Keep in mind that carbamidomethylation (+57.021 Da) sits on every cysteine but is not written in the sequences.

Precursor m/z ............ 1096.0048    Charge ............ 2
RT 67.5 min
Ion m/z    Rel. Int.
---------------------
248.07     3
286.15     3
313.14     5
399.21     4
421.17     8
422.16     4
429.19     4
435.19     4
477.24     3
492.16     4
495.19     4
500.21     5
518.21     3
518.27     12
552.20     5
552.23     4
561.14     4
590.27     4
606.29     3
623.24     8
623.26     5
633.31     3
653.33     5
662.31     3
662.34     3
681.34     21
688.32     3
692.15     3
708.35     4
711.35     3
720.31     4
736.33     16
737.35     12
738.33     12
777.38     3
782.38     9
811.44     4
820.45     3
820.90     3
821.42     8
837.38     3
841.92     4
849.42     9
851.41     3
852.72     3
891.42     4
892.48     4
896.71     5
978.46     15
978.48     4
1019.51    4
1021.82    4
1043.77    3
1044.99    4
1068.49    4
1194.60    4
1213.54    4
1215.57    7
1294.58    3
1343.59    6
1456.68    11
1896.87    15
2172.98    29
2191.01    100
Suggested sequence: YEQMALLESQTDTYSQQR
Confidence: 0.99
Monoisotopic mass: 2189.9899 Da | Precursor mass error: +2.3 ppm | Protein: Integral membrane protein sed5 (sed5, O13644) | Residues: 207-224 | Observed mass: 2189.995 Da
Annotated peaks: 2191.01: precursor; 681.34: y5; 736.33: b6; 978.46: b8; 518.27: y4; 849.42: b7; 782.38: y6; 821.42: a7; 421.17: b3; 623.24: b5; 552.20: b4; 1213.54: y10; 286.15: y2-NH3; 1294.58: b11

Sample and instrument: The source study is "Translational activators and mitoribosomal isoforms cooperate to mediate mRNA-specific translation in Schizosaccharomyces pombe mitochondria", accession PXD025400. Sample organism: Schizosaccharomyces pombe 927. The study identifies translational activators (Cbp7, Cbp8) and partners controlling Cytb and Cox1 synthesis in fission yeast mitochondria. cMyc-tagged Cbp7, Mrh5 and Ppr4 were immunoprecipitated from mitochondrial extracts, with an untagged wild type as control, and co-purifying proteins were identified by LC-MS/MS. Recorded for this sample: material: mitochondria; extract: anti-cMyc immunoprecipitate. Enzyme used for proteolysis: trypsin. Mass spectrometer used: timsTOF Pro.